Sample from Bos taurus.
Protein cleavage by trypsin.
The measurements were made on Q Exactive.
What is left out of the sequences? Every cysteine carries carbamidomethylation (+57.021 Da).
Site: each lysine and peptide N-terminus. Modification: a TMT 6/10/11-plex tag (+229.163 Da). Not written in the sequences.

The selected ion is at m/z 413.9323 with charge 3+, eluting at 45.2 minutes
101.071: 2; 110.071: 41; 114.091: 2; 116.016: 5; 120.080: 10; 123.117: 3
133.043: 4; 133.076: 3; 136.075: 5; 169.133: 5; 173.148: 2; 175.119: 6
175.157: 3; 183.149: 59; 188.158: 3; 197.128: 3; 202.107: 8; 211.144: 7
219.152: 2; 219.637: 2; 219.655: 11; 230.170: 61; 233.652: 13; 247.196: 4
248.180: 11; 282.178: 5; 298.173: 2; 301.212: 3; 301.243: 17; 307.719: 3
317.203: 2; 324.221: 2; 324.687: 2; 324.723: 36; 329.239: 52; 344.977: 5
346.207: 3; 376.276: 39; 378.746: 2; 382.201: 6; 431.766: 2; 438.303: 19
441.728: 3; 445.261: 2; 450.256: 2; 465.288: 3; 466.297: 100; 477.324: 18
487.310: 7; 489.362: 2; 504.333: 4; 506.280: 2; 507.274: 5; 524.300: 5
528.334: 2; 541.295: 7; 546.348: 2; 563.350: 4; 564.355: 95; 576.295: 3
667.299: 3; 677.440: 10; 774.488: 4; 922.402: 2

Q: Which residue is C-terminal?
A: K, lysine.

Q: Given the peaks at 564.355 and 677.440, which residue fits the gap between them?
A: Here the gap is 113.085, a match for leucine or isoleucine (L/I) with its residue mass of 113.084.

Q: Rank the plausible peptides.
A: VHPISTK
Confidence: high
Competing matches: n/a

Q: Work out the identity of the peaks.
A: 466.297: b2 | 564.355: y3 | 230.170: cleaved tag | 183.149: int(PI-CO) | 329.239: b1 | 110.071: imm(H) | 376.276: y1 | 438.303: a2 | 477.324: y2 | 301.243: a1 | 233.652: b2²⁺ | 677.440: y4 | 211.144: int(PI) | 282.178: b3²⁺ | 774.488: y5 | 563.350: b3 | 546.348: y3-H2O | 378.746: y5-H2O²⁺

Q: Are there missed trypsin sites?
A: No missed sites.

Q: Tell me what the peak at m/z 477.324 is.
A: m/z 477.324 is y2: the last 2 residues (TK), charge 1+.